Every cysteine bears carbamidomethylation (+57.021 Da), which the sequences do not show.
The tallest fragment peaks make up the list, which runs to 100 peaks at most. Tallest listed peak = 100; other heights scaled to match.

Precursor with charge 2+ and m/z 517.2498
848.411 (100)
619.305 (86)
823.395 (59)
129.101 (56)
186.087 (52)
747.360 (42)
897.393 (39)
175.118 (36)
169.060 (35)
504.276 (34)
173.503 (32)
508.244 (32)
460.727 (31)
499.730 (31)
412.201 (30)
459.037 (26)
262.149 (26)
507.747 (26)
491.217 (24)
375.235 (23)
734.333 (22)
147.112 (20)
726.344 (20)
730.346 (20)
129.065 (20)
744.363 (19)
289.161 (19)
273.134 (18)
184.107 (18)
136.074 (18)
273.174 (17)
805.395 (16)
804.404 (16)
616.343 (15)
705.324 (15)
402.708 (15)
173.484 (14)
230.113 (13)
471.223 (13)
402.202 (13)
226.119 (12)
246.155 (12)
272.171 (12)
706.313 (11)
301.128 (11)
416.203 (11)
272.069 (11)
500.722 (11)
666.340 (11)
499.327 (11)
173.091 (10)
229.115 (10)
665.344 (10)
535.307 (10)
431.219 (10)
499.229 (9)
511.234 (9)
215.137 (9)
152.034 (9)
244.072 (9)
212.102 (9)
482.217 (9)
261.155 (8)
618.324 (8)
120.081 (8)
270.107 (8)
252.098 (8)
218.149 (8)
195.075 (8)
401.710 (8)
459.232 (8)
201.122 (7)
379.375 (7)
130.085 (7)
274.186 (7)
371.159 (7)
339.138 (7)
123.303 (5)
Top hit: GQTQDEISR - 99%
Formula: C40H68N14O18
Bonds covered: 7 of 8
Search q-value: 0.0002
Taxon: Mus musculus
Measured neutral mass: 1032.485 Da
Fragment assignments: 169.06 is b(2)-NH3 | 175.12 is y(1) | 186.09 is b(2) | 262.15 is y(2) | 270.11 is b(3)-NH3 | 375.24 is y(3) | 504.28 is y(4) | 508.24 is prec-H2O^2 | 619.31 is y(5) | 747.36 is y(6) | 848.41 is y(7)

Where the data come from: Organism(s): Mus musculus. The protease used was trypsin. The instrument was Orbitrap Fusion Lumos, and the fragmentation method was HCD.